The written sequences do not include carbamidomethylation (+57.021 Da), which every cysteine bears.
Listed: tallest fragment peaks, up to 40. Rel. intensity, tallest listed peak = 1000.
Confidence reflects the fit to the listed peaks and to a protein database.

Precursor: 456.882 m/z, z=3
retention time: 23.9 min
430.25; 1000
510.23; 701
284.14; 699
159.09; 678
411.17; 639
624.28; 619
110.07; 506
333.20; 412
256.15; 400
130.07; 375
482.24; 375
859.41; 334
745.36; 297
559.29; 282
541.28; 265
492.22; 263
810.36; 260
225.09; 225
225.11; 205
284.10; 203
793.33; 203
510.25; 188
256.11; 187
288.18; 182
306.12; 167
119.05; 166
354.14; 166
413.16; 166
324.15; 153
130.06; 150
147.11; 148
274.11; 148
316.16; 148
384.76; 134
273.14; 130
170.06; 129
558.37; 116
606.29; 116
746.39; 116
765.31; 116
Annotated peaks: y1 +K 147.11; y2 +W 333.20; y3 +P 430.25; y4 +E 559.29; y5 +W 745.36; y6 +N 859.41; b2 +HS 225.09; b3 +E 354.14; b4 +G 411.17; b5 +V 510.23; b6 +N 624.28; b7 +W 810.36; y4-H2O 541.28; b5-H2O 492.22; b7-NH3 793.33; int(PW) 284.14; imm(H) 110.07; imm(W) 159.09
Proposed peptides:
  HSEGVNWEPWK | 99%
PTMs: none
Elemental formula: C63H85N17O18
Theoretical neutral mass: 1367.6258 Da
Matched intensity: 65%
Cleavages seen: 9 of 10
Species: Mus musculus

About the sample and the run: Organism: Mus musculus. Recorded for this sample: strain: C57BL/6J; material: periodontal ligament, distal side (tension); treatment: none (contralateral control molar); time: 14 days. The peptides come from proteins digested with trypsin. Mass spectrometer used: TripleTOF 5600.